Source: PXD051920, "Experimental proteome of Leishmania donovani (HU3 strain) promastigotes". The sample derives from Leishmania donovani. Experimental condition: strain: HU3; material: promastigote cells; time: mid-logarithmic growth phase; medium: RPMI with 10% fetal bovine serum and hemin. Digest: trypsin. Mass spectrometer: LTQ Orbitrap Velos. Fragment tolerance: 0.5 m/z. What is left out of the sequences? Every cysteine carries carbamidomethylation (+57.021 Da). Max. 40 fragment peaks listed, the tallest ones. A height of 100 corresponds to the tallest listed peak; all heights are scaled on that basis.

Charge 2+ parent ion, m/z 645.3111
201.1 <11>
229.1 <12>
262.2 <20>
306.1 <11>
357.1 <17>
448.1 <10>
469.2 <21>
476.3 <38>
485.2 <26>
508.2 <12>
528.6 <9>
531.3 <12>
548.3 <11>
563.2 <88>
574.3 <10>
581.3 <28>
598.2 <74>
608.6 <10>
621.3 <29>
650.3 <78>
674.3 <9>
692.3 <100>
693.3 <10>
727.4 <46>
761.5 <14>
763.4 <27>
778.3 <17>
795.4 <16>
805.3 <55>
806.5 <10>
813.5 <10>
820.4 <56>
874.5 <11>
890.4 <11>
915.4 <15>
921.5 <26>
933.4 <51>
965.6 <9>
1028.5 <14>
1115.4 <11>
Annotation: 262.2 y2 +SR, 448.1 y3 +W, 563.2 y4 +D, 692.3 y5 +E, 805.3 y6 +L, 933.4 y7 +Q, 531.3 y8++ +Q, 229.1 b2 +DL, 357.1 b3 +Q, 485.2 b4 +Q, 598.2 b5 +L, 727.4 b6 +E, 1028.5 b8 +DW, 1115.4 b9 +S, 674.3 y5-H2O, 915.4 y7-H2O, 581.3 b5-NH3, 201.1 a2, 693.3 y5 M+1, 806.5 y6 M+1
Candidate: DLQQLEDWSR (very high)
Mods: none
Monoisotopic mass: 1288.6048 Da
Cleavages seen: 8 of 9
Order taken from the database: D1-L2